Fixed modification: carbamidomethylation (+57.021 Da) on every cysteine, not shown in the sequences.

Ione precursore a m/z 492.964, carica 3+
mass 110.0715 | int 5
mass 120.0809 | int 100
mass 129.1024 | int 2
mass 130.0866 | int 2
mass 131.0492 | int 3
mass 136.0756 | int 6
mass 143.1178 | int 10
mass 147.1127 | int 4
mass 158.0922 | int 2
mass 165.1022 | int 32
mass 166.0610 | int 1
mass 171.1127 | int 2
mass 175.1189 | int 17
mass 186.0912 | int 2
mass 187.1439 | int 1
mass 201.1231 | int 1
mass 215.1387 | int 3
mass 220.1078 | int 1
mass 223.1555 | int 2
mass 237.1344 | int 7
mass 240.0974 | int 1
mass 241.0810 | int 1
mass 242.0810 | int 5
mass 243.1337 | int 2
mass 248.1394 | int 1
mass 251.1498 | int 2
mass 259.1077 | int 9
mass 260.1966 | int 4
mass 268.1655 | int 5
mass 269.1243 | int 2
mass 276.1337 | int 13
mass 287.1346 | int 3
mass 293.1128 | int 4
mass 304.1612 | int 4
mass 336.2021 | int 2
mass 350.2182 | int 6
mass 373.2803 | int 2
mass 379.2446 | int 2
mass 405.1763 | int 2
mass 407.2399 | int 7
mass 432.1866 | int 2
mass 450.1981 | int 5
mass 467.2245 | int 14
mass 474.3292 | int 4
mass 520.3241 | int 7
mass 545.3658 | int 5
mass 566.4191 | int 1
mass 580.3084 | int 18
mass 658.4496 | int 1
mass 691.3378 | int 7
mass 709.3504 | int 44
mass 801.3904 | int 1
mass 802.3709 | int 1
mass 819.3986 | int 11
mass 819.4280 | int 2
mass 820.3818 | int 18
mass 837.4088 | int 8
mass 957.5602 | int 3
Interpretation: AVVHIPSDLATLLK - 90%
Cleavages seen: 9 of 13
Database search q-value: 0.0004
Peak identities: 147.11 is y1; 260.20 is y2; 373.28 is y3; 187.14 is y3^2; 474.33 is y4; 545.37 is y5; 658.45 is y6; 957.56 is y9; 171.11 is b2; 407.24 is b4; 520.32 is b5; 819.43 is b8; 129.10 is y1-18; 130.09 is y1-17; 143.12 is a2; 379.24 is a4; 110.07 is imm H

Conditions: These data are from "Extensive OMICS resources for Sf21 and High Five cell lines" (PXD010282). The study covers Spodoptera frugiperda and Trichoplusia ni. The sample: strain: Sf21; material: cells; extract: tryptic peptides, high pH reversed-phase prefractionated; method: MaxQuant Andromeda peak list, HCD FTMS. The peptides come from proteins digested with trypsin. Processing: isotope clusters collapsed and converted to charge 1; other peaks left as measured.